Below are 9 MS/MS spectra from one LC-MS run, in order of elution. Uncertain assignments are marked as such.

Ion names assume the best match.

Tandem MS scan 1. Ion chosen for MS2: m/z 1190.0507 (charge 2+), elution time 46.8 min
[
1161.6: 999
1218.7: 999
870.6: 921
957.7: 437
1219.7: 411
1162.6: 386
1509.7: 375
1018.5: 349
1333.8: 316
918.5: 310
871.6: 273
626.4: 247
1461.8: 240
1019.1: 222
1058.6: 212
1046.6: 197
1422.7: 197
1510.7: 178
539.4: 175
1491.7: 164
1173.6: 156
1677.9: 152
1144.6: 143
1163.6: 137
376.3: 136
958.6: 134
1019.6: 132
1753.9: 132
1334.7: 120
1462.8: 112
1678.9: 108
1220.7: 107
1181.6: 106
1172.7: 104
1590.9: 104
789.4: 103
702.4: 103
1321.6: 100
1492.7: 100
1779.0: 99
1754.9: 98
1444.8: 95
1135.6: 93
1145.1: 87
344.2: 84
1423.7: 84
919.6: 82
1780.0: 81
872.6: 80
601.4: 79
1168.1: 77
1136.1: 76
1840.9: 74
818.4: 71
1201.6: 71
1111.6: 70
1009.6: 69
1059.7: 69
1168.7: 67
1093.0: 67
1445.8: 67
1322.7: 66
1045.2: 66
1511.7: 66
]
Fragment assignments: {"376.3": "y1 +K(tmt)", "539.4": "y2 +Y", "626.4": "y3 +S", "870.6": "y5 +PF", "957.7": "y6 +S", "1058.6": "y7 +T", "1218.7": "y8 +C(cam)", "1333.8": "y9 +N(deam)", "1461.8": "y10 +Q", "1590.9": "y11 +E", "1677.9": "y12 +S", "1779.0": "y13 +T", "1018.5": "y15++ +PC(cam)", "344.2": "b1 +(tmt)-N", "601.4": "b3 +PC(cam)", "702.4": "b4 +T", "789.4": "b5 +S", "918.5": "b6 +E", "1046.6": "b7 +Q", "1161.6": "b8 +N(deam)", "1321.6": "b9 +C(cam)", "1422.7": "b10 +T", "1509.7": "b11 +S", "1753.9": "b13 +PF", "1840.9": "b14 +S", "1201.6": "y8-NH3", "1444.8": "y10-NH3", "1009.6": "y15-H2O++", "1144.6": "b8-NH3", "1491.7": "b11-H2O", "871.6": "y5 isotope", "919.6": "b6 isotope", "958.6": "y6 isotope", "1059.7": "y7 isotope", "1162.6": "b8 isotope", "1219.7": "y8 isotope", "1322.7": "b9 isotope", "1334.7": "y9 isotope", "1423.7": "b10 isotope", "1445.8": "y10-NH3 isotope", "1462.8": "y10 isotope", "1510.7": "b11 isotope", "1678.9": "y12 isotope", "1754.9": "b13 isotope", "1780.0": "y13 isotope"}
Candidates, best first:
  (tmt)-NPC(cam)TSEQN(deam)C(cam)TSPFSYK(tmt)	0.99
Theoretical neutral mass: 2378.0924 Da
Precursor mass error: -2.4 ppm
Residues the ladder does not order: P2-C3, P12-F13

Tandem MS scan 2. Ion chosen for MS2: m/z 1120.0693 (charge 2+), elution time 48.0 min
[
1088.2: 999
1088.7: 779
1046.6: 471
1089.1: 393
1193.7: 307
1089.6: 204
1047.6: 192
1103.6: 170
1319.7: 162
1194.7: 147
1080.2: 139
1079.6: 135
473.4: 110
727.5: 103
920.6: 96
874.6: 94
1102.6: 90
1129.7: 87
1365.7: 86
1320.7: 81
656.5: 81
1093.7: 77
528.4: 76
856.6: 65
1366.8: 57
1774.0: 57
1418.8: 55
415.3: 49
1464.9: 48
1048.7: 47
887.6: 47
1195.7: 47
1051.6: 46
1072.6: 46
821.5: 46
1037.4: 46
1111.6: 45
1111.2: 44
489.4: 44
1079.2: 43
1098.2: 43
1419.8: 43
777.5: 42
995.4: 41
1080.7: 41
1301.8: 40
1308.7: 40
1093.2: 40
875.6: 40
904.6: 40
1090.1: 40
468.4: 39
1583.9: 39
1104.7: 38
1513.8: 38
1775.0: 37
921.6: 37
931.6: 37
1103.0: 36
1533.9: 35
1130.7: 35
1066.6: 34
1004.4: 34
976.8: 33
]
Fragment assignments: {"473.4": "y2 +PK(tmt)", "821.5": "y5 +NM(ox)S", "920.6": "y6 +V", "1193.7": "y9 +GTD", "1308.7": "y10 +N(deam)", "1365.7": "y11 +G", "1583.9": "y13 +AF", "415.3": "b2 +(tmt)-NA", "528.4": "b3 +I", "656.5": "b4 +Q", "727.5": "b5 +A", "874.6": "b6 +F", "931.6": "b7 +G", "1046.6": "b8 +N(deam)", "1103.6": "b9 +G", "1319.7": "b11 +TD", "1418.8": "b12 +V", "856.6": "b6-H2O", "1301.8": "b11-H2O", "1111.2": "parent-H2O++", "875.6": "b6 isotope", "921.6": "y6 isotope", "1047.6": "b8 isotope", "1104.7": "b9 isotope", "1194.7": "y9 isotope", "1320.7": "b11 isotope", "1366.8": "y11 isotope", "1419.8": "b12 isotope"}
Candidates, best first:
  (tmt)-NAIQAFGN(deam)GTDVNM(ox)SPK(tmt)	0.98
Theoretical neutral mass: 2238.1356 Da
Precursor mass error: -5.2 ppm
Residues the ladder does not order: N1-A2, T10-D11, N13-S15, P16-K17

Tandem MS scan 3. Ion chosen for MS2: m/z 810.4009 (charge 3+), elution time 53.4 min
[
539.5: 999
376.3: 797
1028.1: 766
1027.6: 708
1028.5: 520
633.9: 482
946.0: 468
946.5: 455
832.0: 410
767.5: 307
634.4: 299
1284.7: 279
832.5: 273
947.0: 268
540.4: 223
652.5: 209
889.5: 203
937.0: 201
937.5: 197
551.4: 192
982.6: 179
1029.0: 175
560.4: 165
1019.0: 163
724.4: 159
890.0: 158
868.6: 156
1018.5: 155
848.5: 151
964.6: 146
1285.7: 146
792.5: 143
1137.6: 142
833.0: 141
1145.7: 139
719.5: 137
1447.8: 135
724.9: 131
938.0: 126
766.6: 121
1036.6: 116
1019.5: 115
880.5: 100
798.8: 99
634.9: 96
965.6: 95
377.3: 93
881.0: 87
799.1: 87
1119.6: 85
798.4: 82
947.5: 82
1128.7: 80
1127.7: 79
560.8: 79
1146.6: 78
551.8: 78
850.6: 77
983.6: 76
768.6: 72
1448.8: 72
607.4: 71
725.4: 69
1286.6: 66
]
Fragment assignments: {"376.3": "y1 +K(tmt)", "539.5": "y2 +Y", "652.5": "y3 +L", "767.5": "y4 +D", "868.6": "y5 +T", "982.6": "y6 +N", "1145.7": "y7 +Y", "719.5": "b4", "848.5": "b5 +E", "1036.6": "b7 +ST", "1137.6": "b8 +T", "1284.7": "b9 +F", "1447.8": "b10 +Y", "724.4": "b10++", "832.0": "b12++ +NT", "889.5": "b13++ +D", "946.0": "b14++ +L", "1027.6": "b15++ +Y", "850.6": "y5-H2O", "964.6": "y6-H2O", "1127.7": "y7-H2O", "1128.7": "y7-NH3", "1119.6": "b8-H2O", "560.4": "b8-H2O++", "633.9": "b9-H2O++", "880.5": "b13-H2O++", "937.0": "b14-H2O++", "1018.5": "b7-H2O or b15-H2O++", "377.3": "y1 isotope", "540.4": "y2 isotope", "768.6": "y4 isotope", "983.6": "y6 isotope", "1146.6": "y7 isotope", "1285.7": "b9 isotope", "1448.8": "b10 isotope"}
Candidates, best first:
  (tmt)-N(deam)C(cam)TIESTTFYNTDLYK(tmt)	0.90
Theoretical neutral mass: 2428.1874 Da
Precursor mass error: -2.7 ppm
Residues the ladder does not order: N1-I4, S6-T7

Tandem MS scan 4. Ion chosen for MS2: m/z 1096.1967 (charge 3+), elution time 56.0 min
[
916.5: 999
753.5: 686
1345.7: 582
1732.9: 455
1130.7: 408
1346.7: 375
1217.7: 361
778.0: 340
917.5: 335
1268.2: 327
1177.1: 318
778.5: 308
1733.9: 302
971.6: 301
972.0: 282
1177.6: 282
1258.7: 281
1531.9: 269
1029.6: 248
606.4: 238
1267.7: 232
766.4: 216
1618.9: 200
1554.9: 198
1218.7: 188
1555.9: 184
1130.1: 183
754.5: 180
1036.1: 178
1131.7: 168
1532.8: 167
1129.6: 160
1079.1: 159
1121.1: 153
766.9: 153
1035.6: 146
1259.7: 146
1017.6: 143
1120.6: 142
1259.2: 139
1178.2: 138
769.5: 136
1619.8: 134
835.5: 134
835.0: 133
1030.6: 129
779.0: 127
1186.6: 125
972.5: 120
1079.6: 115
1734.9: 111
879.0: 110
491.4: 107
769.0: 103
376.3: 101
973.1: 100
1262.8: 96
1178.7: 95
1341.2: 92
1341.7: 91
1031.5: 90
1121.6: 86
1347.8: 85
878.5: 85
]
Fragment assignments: {"376.3": "y1 +K(tmt)", "491.4": "y2 +D", "606.4": "y3 +D", "753.5": "y4 +F", "1029.6": "y6 +LY", "1130.7": "y7 +T", "1258.7": "y8 +Q", "1554.9": "y11 +PAQ", "778.0": "y11++", "835.0": "y12++ +N", "878.5": "y13++ +S", "971.6": "y14++ +W", "1035.6": "y15++ +Q", "1017.6": "b7", "1217.7": "b9 +SL", "1345.7": "b10 +Q", "1531.9": "b11 +W", "1618.9": "b12 +S", "1732.9": "b13 +N", "1079.1": "b17++", "1129.6": "b18++ +T", "1267.7": "b20++ +LY", "1341.2": "b21++ +F", "1120.6": "b18-H2O++", "916.5": "y5 or b6", "1177.1": "b19-H2O++ or y18-H2O++", "754.5": "y4 isotope", "1030.6": "y6 isotope", "1131.7": "y7 isotope", "1218.7": "b9 isotope", "1346.7": "b10 isotope", "1532.8": "b11 isotope", "1555.9": "y11 isotope", "1619.8": "b12 isotope", "1733.9": "b13 isotope"}
Candidates, best first:
  (tmt)-VDQN(deam)DNTSLQWSNPAQQTLYFDDK(tmt)	0.40
  (tmt)-VDQNDN(deam)TSLQWSNPAQQTLYFDDK(tmt)	0.40
  (tmt)-VDQ(deam)NDNTSLQWSNPAQQTLYFDDK(tmt)	0.05
The fragments leave the site open.

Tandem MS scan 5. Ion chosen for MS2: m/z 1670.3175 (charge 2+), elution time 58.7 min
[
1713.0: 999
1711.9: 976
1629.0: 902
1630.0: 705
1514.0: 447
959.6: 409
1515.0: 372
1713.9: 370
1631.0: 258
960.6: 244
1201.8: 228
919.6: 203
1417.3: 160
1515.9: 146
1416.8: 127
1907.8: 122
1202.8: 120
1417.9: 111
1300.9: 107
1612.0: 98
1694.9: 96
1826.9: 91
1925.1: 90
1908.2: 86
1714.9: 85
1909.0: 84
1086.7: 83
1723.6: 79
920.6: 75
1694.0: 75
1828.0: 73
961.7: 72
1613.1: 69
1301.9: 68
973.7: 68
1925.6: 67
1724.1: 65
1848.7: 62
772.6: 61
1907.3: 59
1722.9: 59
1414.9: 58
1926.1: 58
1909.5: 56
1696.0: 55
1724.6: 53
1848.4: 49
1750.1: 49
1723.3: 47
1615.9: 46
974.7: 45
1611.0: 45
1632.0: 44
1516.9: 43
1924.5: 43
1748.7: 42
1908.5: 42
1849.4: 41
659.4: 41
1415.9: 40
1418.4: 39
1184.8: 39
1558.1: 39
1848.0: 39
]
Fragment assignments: {"919.6": "y9", "1711.9": "y16", "1826.9": "y17 +D", "659.4": "b4", "772.6": "b5 +I", "973.7": "b7 +SN", "1086.7": "b8 +L", "1201.8": "b9 +D", "1300.9": "b10 +V", "1414.9": "b11 +N", "1514.0": "b12 +V", "1629.0": "b13 +D", "1694.0": "y16-H2O", "1694.9": "y16-NH3", "1184.8": "b9-NH3", "1611.0": "b13-H2O", "1612.0": "b13-NH3", "920.6": "y9 isotope", "974.7": "b7 isotope", "1202.8": "b9 isotope", "1301.9": "b10 isotope", "1415.9": "b11 isotope", "1515.0": "b12 isotope", "1613.1": "b13-NH3 isotope", "1630.0": "b13 isotope", "1696.0": "y16-NH3 isotope", "1713.0": "y16 isotope", "1828.0": "y17 isotope"}
Candidates, best first:
  (tmt)-SQLTISNLDVNVDPGTYVC(cam)N(deam)ATNAQGTTR	0.60
  (tmt)-SQLTISNLDVNVDPGTYVC(cam)NATN(deam)AQGTTR	0.20
  something else	0.20
The fragments leave the site open.

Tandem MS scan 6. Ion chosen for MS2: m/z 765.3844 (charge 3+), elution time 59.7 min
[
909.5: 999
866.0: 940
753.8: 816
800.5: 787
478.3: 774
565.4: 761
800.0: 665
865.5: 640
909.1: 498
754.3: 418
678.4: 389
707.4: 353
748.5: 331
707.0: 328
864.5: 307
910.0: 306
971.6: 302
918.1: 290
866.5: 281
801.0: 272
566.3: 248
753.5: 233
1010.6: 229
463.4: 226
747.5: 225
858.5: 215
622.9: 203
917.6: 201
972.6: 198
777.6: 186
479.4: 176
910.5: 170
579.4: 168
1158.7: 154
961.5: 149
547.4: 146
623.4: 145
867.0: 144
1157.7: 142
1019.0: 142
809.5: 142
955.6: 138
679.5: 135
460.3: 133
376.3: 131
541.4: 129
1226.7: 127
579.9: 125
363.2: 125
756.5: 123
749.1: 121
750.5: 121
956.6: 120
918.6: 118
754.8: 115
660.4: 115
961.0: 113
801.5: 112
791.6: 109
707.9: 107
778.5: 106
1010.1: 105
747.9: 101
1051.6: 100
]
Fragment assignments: {"363.2": "y3 +STR", "478.3": "y4 +N(deam)", "565.4": "y5 +S", "678.4": "y6 +L", "777.6": "y7 +V", "864.5": "y8 +S", "858.5": "b6", "971.6": "b7 +I", "1157.7": "b9 +N(deam)A", "579.4": "b9++", "622.9": "b10++ +S", "865.5": "b14++", "909.1": "b15++ +S", "1010.1": "b17++ +N(deam)S", "460.3": "y4-H2O", "547.4": "y5-H2O", "660.4": "y6-H2O", "1226.7": "b10-H2O", "707.0": "b11-H2O++", "750.5": "b12-H2O++", "800.0": "b13-H2O++", "1051.6": "b18-H2O++", "479.4": "y4 isotope", "566.3": "y5 isotope", "679.5": "y6 isotope", "778.5": "y7 isotope", "972.6": "b7 isotope"}
Candidates, best first:
  (tmt)-NTQADVIN(deam)ASWSVLSN(deam)STR	0.65
  (tmt)-N(deam)TQADVINASWSVLSN(deam)STR	0.30
The fragments leave the site open.

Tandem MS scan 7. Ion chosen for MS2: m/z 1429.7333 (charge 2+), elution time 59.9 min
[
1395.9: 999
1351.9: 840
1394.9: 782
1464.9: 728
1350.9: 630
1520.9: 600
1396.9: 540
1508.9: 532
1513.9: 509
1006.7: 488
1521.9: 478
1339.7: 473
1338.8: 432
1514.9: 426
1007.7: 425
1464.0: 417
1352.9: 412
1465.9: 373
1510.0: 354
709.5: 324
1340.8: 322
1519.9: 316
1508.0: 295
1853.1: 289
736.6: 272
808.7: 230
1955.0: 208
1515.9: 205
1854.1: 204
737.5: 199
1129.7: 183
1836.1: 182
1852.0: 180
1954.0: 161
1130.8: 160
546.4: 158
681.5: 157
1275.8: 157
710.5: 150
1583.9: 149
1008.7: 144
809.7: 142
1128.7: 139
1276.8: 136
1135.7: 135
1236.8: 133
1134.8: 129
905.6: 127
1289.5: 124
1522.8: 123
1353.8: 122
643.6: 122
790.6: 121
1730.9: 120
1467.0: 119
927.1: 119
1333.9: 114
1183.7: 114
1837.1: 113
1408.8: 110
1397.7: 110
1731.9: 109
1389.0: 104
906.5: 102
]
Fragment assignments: {"546.4": "y3 +AVK(tmt)", "709.5": "y4 +Y", "808.7": "y5 +V", "1183.7": "y8 +MED", "1394.9": "y10 +PN", "1508.0": "y11 +I", "1852.0": "y14 +QTD", "643.6": "b4", "790.6": "b5 +F", "1006.7": "b7 +TN(deam)", "1134.8": "b8 +Q", "1350.9": "b10 +TD", "1464.0": "b11 +I", "1333.9": "b10-NH3", "710.5": "y4 isotope", "809.7": "y5 isotope"}
Candidates, best first:
  (tmt)-ATQLFTN(deam)QTDIPNMEDVYAVK(tmt) with an M+1 precursor	0.80
  something else	0.20

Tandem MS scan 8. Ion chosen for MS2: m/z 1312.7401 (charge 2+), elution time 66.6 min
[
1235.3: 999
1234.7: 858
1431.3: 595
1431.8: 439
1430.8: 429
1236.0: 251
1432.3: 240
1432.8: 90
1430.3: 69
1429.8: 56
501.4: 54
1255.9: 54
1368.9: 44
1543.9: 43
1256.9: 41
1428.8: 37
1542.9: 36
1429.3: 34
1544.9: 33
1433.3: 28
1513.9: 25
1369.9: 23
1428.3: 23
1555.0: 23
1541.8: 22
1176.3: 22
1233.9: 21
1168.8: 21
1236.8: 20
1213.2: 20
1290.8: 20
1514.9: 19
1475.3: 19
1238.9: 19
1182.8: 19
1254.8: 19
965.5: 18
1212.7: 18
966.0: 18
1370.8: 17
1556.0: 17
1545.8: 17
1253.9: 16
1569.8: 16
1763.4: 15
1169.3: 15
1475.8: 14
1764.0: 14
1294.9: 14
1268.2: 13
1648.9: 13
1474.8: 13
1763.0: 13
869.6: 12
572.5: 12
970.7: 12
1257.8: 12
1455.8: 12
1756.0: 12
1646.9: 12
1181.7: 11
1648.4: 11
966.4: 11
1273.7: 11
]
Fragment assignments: {"1255.9": "y11", "1555.0": "y14 +LAN(deam)", "501.4": "b3 +(tmt)-GVD", "1368.9": "b12", "1236.0": "b11-H2O", "1236.8": "b11-H2O isotope", "1256.9": "y11 isotope", "1369.9": "b12 isotope", "1556.0": "y14 isotope"}
Candidates, best first:
  (tmt)-GVDGPTLTVLAN(deam)QTLLVEGQVIR with an M+1 precursor	0.55
  something else	0.45

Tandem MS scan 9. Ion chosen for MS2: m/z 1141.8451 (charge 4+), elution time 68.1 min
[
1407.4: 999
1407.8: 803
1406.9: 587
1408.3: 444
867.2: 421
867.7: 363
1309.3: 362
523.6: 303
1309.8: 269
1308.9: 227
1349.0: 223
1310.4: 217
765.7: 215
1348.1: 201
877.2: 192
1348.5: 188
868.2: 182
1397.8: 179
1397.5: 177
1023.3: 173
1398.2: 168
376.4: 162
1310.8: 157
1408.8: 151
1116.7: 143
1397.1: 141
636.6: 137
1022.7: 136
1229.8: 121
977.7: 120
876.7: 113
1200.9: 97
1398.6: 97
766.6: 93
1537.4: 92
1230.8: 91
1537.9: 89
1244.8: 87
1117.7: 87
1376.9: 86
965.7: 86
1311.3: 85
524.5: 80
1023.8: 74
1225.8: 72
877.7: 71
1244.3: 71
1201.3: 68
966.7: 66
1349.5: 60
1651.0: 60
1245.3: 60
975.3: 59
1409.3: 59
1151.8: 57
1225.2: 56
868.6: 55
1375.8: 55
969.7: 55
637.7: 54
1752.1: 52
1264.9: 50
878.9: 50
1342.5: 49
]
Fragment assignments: {"376.4": "y1 +K(tmt)", "523.6": "y2 +F", "636.6": "y3 +L", "765.7": "y4 +E", "965.7": "y6 +SL", "1151.8": "y8 +DA", "1264.9": "y9 +L", "1752.1": "y14", "876.7": "y14++", "1375.8": "b11", "867.2": "b12++ +K(tmt)", "1022.7": "b15++ +PTL", "1244.8": "b19++", "1309.3": "b20++ +E", "1407.4": "b22++ +PV", "1537.4": "b24++ +PY", "1229.8": "b10-NH3", "1349.0": "b21-H2O++", "1308.9": "y32+++ or y22-H2O++", "524.5": "y2 isotope", "637.7": "y3 isotope", "766.6": "y4 isotope", "966.7": "y6 isotope", "1230.8": "b10-NH3 isotope"}
Candidates, best first:
  (tmt)-APEDSN(deam)TTVTEK(tmt)PTLGQ(deam)EEEPVPYGGILDASLELFK(tmt)	0.55
  (tmt)-APEDSN(deam)TTVTEK(tmt)PTLGQEEEPVPYGGILDASLELFK(tmt) with an M+1 precursor	0.20
  something else	0.25
The 1 Da shift has two readings: isotope or deamidation.

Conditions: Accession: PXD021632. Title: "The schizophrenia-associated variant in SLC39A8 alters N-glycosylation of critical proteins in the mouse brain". Experimental condition: organism: Mus musculus; material: cerebral cortex; time: adult; extract: N-glycopeptides (HILIC and multi-lectin enrichment, PNGase F deglycosylated); fraction: 8. The protein sample was treated with trypsin for digestion. MS/MS on Orbitrap Fusion Lumos, fragmentation by CID. Expect fragment mass errors of up to 0.5 m/z.